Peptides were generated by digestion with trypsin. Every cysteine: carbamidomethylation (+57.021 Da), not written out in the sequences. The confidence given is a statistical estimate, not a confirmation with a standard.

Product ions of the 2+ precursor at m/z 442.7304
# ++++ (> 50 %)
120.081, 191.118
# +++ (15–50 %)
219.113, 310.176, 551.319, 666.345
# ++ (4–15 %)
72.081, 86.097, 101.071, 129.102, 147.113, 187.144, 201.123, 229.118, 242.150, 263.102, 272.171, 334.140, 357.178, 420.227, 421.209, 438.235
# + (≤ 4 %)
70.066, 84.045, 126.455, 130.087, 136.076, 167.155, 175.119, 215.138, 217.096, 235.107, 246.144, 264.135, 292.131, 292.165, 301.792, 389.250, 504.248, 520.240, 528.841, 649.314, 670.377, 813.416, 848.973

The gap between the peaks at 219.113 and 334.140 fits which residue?
The spacing of 115.027 matches aspartate (D), whose residue mass is 115.027.

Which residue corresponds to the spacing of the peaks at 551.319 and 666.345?
A gap of 115.026 fits aspartate (D), residue mass 115.027.

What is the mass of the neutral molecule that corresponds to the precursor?
Computed: 883.446 Da. Method: (m/z − 1.00728) × 2.

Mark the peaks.
84.045 [imm Q-NH3] | 86.097 [imm L/I] | 101.071 [imm Q] | 120.081 [imm F] | 129.102 [y1-H2O] | 130.087 [y1-NH3] | 136.076 [imm Y] | 147.113 [y1] | 191.118 [a2] | 201.123 [internal DL-CO] | 219.113 [b2] | 229.118 [internal DL] | 235.107 [internal FD-CO] | 242.150 [internal LQ] | 263.102 [internal FD] | 264.135 [internal QY-CO] | 292.131 [internal QY] | 292.165 [y2-H2O] | 310.176 [y2] | 334.140 [b3] | 357.178 [internal DLQ] | 420.227 [y3-H2O] | 421.209 [y3-NH3] | 438.235 [y3] | 504.248 [internal FDLQ] | 520.240 [internal DLQY] | 551.319 [y4] | 649.314 [y5-NH3] | 666.345 [y5] | 813.416 [y6]

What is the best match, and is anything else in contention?
AFDLQYK
Est. probability: 0.99

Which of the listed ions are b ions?
b2 and b3.

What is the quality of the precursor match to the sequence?
The theoretical m/z is 442.7293, which gives an error of +2.6 ppm.

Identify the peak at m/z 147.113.
The signal at m/z 147.113 corresponds to y1, namely the last residue (K), charge 1+.